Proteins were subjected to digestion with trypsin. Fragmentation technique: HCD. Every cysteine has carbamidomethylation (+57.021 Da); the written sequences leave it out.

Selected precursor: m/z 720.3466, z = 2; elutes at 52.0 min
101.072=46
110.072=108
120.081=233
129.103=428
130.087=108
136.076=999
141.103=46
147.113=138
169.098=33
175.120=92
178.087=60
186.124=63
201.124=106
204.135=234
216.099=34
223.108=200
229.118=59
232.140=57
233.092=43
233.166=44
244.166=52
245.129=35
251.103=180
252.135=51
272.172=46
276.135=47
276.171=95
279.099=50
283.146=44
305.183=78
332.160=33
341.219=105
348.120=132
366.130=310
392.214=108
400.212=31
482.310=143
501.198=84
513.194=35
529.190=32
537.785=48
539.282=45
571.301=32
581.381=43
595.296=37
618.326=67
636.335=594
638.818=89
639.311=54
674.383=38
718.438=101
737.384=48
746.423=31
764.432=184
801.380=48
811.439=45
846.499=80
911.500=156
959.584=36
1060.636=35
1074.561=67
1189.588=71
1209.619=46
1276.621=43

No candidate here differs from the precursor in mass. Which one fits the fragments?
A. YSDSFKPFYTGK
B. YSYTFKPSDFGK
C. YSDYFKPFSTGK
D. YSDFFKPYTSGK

C, namely YSDYFKPFSTGK. The counts of b and y ions that match are 11 for A, 7 for B, 17 for C and 12 for D.

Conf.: 0.99
Ion assignments: immonium Y 136.076, y6 636.335, y1-H2O 129.103, b3 366.130, y2 204.135, immonium F 120.081, a2 223.108, y7 764.432, b2 251.103, y8 911.500, y1 147.113, b3-H2O 348.120, y1-NH3 130.087, y4 392.214, internal FK 276.171, y11^2 638.818, a4 501.198, y3 305.183, y10 1189.588, y6-H2O 618.326, y9 1074.561, y2-H2O 186.124, internal DY 279.099, y9^2 537.785, y5 539.282, b2-H2O 233.092, y11 1276.621, y10^2 595.296, internal PF 245.129, internal PFS 332.160, b4 529.190, y7-H2O 746.423